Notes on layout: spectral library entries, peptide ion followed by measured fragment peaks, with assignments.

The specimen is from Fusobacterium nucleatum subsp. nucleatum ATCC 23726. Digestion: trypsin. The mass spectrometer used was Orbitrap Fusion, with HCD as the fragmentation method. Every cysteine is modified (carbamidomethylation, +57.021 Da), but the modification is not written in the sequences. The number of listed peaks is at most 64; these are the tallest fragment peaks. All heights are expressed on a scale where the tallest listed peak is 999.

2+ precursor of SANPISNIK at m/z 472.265
102.06 90
110.07 380
120.08 351
129.10 999 y1-18
130.09 353 y1-17
131.08 467 a2
136.08 228
138.09 55
147.11 480 y1
155.12 76
159.08 234 b2
183.11 968
183.15 149
186.09 77
186.12 89
191.12 120
197.13 98
200.14 130
201.12 216
202.08 107
211.11 77
211.14 84
228.13 119
240.14 48
244.17 284
246.18 54
252.11 111
257.14 66
258.15 201
260.20 114 y2
268.20 106
276.16 82
283.14 74 ANP internal
285.14 135
294.18 125
296.20 53
296.66 55
301.13 100
308.16 53
315.17 80 ISN internal
325.19 49 NPI internal
336.21 186 y6^2
356.17 61
363.22 78
365.19 53
374.24 77 y3
376.20 93
394.21 58
412.22 193 NPIS internal
430.17 64
431.24 98
448.23 88
461.27 305 y4
470.22 66
497.31 72
525.30 91 PISNI internal
559.30 92
574.36 141 y5
588.37 54
593.24 48
594.31 57
671.41 362 y6
785.45 49 y7
886.41 81
Assignment confidence: near certain

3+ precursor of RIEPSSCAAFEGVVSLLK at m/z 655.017
173.13 80 SL-28 internal
173.46 70
183.15 255
187.14 735 y3^2
191.12 171 b3-18^2
199.18 74
201.12 98 SL internal
203.07 87
211.14 146
215.14 471
219.11 82 AF internal
221.08 93
249.12 162 FE-28 internal
260.20 277 y2
269.16 72
277.12 181 FE internal
278.17 138
282.18 115
292.16 240 b5^2
317.67 104
325.19 75
326.68 79 b6-18^2
334.14 113 FEG internal
339.20 134
347.23 174
352.18 111
361.19 447
373.28 143 y3
374.21 150
399.24 513 b3
405.71 189
438.27 117
451.21 87 b8^2
460.31 496 y4
462.26 285
468.25 81
474.77 132
559.38 311 y5
565.31 133 b5-18
575.34 150
583.32 264 b5
642.36 83 a6
652.34 273 b6-18
658.45 98 y6
670.35 275 b6
715.47 825 y7
738.40 418
739.38 648
802.39 162 a7
826.51 112 y8-18
830.38 430 b7
844.52 507 y8
851.49 160
873.43 454 a8
901.42 595 b8
944.46 649 a9
948.54 428
972.46 999 b9
991.58 425 y9
1062.62 182 y10
1091.53 111 a10
1095.61 83
1119.53 115 b10
1305.59 92 b12
Assignment confidence: near certain

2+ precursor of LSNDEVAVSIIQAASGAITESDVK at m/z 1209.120
173.45 85
183.11 94 b2-18
186.09 112
187.14 82
199.18 212
200.14 70
201.12 142 b2
216.10 189
217.08 175
217.13 240
227.18 175
228.13 82
229.12 85
242.15 148
245.13 303
262.12 82
278.15 126
285.16 92
296.20 112
299.17 69
312.16 112
314.21 93
315.17 99 b3
316.15 183
329.15 72
329.18 80
330.17 101
331.13 68
358.21 154
399.19 69
425.24 90
429.24 128
430.19 198 b4
441.22 227
443.25 75
444.21 78
446.15 78
448.24 82 y4
473.24 596
531.24 70
543.28 69
556.25 243
608.31 174
636.31 212
644.33 71
669.33 162
678.33 181 y6
691.35 90
757.41 83
767.35 85
791.42 83 y7
824.36 78
870.50 96
913.45 999
919.48 86 y9
1006.51 117 y10
1012.52 70
1069.54 222
1077.54 100 y11
1084.63 82
1148.58 111 y12
1180.58 167
1389.72 97 y14
1589.84 99 y16
Assignment confidence: near certain

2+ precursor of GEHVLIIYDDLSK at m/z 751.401
129.10 228 y1-18
130.09 79 y1-17
136.08 108 Imm-Y
147.11 136 y1
157.10 57
169.13 301
173.45 71
173.46 356
175.12 100
197.13 281
199.18 121
201.12 63
209.14 174
213.16 74
216.13 66 y2-18
227.18 208
228.13 54
234.15 281 y2
237.13 128
249.16 68
252.11 61
254.15 284
277.16 75
285.16 112
288.11 80
303.18 60
306.12 359 b3-18
310.21 247
324.13 999 b3
325.22 138
326.24 80 VLI internal
347.23 110 y3
350.22 65 HVL internal
353.22 159
388.16 65
394.12 209 YDD internal
395.20 202 a4
395.30 62
416.26 93
423.20 392 b4
423.30 56
455.25 64
462.26 156 y4
479.21 57
481.28 83
487.27 61
507.21 191 IYDD internal
508.29 56 a5
536.28 227 b5
545.30 94
552.34 93
577.28 113 y5
649.37 134 b6
740.35 166 y6
753.40 102
762.45 73 b7
772.43 196
853.43 166 y7
909.49 410
966.52 124 y8
1022.57 215
1079.60 206 y9
1150.63 198
1306.73 135
Assignment confidence: near certain